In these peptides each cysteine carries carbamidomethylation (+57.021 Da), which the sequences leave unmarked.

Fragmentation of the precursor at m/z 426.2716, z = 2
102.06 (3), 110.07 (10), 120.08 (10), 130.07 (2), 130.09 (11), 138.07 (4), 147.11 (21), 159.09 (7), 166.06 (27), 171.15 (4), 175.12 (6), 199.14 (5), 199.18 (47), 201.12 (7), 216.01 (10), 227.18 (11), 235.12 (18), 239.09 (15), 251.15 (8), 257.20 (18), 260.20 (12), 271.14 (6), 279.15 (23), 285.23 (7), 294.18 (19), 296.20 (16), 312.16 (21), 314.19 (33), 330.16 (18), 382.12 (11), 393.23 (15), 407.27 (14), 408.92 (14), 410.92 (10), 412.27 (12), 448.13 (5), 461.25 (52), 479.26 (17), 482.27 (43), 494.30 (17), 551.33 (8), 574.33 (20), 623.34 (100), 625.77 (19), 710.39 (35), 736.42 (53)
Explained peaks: 110.07 -> imm H; 130.09 -> y1-17; 138.07 -> a1; 147.11 -> y1; 166.06 -> b1; 251.15 -> a2; 260.20 -> y2; 279.15 -> b2; 461.25 -> b4-18; 479.26 -> b4
Candidate peptides:
* [Formyl]-HILSLIK	90%
PTMs: formylation on the N-terminus
Intensity explained: 22%
Bond coverage: 5 of 6
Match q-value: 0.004
From protein: Rubisco LSMT substrate-binding domain-containing protein (CHLRE_09g388500v5, A0A2K3DDP1)
Observed mass: 850.529 Da

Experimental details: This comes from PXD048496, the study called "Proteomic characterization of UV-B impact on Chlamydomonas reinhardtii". Biological source: Chlamydomonas reinhardtii. Sample details: material: cells, membrane-enriched pellet; treatment: UV-B; time: 16 h; medium: High Salt Medium. Digestion was done with trypsin. Analysis was carried out on Q Exactive HF.